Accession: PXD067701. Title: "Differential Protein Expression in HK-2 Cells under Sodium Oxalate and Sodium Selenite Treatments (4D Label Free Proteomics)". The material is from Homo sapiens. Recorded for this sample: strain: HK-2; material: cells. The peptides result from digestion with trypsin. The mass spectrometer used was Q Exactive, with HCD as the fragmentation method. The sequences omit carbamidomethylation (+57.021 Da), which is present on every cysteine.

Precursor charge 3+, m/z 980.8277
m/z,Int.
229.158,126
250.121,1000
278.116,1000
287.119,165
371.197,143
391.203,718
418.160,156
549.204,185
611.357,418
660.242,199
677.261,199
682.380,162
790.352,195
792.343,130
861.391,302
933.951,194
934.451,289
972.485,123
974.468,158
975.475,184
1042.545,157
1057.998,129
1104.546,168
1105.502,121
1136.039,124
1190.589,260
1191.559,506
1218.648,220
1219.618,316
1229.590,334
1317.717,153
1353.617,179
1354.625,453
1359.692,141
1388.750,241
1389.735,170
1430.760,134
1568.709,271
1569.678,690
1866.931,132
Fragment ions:
1191.559: y(21)-H2O^2
611.357: y(5)
934.451: y(16)^2 iso1
933.951: y(16)^2
682.380: y(6)
1042.545: y(9)
371.197: b(4)
1866.931: y(16)
1057.998: y(18)^2
1136.039: y(20)^2
First choice: ALEGLGEGVTFPAMHAMWSSWAPPLER (0.90)
Calculated mass: 2939.4099 Da
Precursor mass error: +17.5 ppm
Backbone bonds with an ion: 7 of 26
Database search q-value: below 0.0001
Source protein: Sialin (SLC17A5, Q9NRA2)
Position in protein: 169-195
Organism: Homo sapiens
Measured neutral mass: 2939.461 Da
Order not shown by the fragments: A1-G4, L5-E7, G8-V9, T10-F11, P12-W18, S19-W21, P23-R27